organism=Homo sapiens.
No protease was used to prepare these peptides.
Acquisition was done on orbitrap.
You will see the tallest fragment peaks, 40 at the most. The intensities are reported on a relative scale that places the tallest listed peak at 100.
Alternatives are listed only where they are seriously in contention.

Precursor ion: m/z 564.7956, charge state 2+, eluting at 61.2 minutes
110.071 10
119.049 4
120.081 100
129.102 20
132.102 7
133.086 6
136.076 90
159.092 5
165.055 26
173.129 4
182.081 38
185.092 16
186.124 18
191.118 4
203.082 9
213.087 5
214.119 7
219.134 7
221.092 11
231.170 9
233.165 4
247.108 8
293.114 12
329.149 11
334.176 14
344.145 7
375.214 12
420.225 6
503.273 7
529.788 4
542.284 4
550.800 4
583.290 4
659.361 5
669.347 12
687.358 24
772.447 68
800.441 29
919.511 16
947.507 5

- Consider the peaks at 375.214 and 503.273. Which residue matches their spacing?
  That is a gap of 128.059, so it matches glutamine (Q) (residue mass 128.059).

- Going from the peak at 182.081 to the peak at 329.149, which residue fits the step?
  The gap is 147.068, which matches phenylalanine (F), residue mass 147.068.

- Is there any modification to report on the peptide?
  No, nothing to report.

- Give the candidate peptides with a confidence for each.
  AFRQPSLFY (very strong, 99%)

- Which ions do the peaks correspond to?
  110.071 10 n/a
119.049 4 n/a
120.081 100 Imm-F
129.102 20 n/a
132.102 7 n/a
133.086 6 n/a
136.076 90 Imm-Y
159.092 5 n/a
165.055 26 n/a
173.129 4 n/a
182.081 38 y1
185.092 16 int PS
186.124 18 n/a
191.118 4 a2
203.082 9 n/a
213.087 5 n/a
214.119 7 n/a
219.134 7 n/a
221.092 11 n/a
231.170 9 n/a
233.165 4 n/a
247.108 8 n/a
293.114 12 n/a
329.149 11 y2
334.176 14 n/a
344.145 7 n/a
375.214 12 b3
420.225 6 n/a
503.273 7 b4
529.788 4 n/a
542.284 4 n/a
550.800 4 n/a
583.290 4 n/a
659.361 5 a6
669.347 12 b6-H2O
687.358 24 b6
772.447 68 a7
800.441 29 b7
919.511 16 a8
947.507 5 b8

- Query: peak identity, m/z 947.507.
  m/z 947.507 is due to b8, that is, the first 8 residues (AFRQPSLF), charge 1+.